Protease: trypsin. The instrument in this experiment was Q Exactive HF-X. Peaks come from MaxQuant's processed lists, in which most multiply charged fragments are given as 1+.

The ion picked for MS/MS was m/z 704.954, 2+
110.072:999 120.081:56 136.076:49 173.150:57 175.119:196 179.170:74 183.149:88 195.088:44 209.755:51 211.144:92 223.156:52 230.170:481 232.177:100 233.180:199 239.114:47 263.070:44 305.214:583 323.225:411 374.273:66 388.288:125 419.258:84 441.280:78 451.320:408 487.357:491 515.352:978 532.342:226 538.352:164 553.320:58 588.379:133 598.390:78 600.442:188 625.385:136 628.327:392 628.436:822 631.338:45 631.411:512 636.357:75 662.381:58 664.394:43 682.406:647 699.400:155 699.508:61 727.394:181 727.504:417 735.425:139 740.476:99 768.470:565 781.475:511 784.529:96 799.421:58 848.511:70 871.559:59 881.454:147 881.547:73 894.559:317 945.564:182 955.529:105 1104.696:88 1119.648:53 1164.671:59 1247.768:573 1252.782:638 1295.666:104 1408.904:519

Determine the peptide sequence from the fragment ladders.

Precursor m/z 704.954, charge 2+, neutral mass 1407.893 Da.

y ladder (C-terminus first), start = water + proton (19.018):
y1 451.320: +432.302 = K(+304.21)
y2 538.352: +87.032 = S
y3 625.385: +87.033 = S
y4 682.406: +57.021 = G
y5 781.475: +99.069 = V
y6 894.559: +113.084 = L/I
What remains between the final y ion and the whole peptide (MH+)? 514.34 = tentatively L/I + P, after taking off the terminal +304.21, order unknown

b ladder, read from the N-terminal end, beginning with a proton (1.007):
b2 515.352: +514.345 = tentatively L/I + P, after taking off the terminal +304.21, order unknown
b3 628.436: +113.084 = L/I
b4 727.504: +99.068 = V
b5 784.529: +57.025 = G
b6 871.559: +87.030 = S
From the final b ion to the whole peptide (MH+ minus water): 519.33 = tentatively K(+304.21) + S, order unknown

Reading, N- to C-terminus: <514.345>LVGSSK(+304.21) (unresolved stretches are given as masses). Mass does not tell L from I, so L stands for either.

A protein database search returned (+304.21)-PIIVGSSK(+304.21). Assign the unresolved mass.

- (+304.21)-PI: calculated 514.344, observed 514.345
Calculated mass 1407.895 Da; observed 1407.893 Da.

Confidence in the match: 99%
Fragment ions: 515.352 b2, 628.436 b3, 682.406 y4, 305.214 whole tag, 1408.904 prec, 781.475 y5, 487.357 a2, 727.504 b4, 451.320 y1, 894.559 y6, 600.442 a3, 538.352 y2, 625.385 y3, 784.529 b5, 374.273 a1, 699.508 a4, 871.559 b6, 664.394 y4-18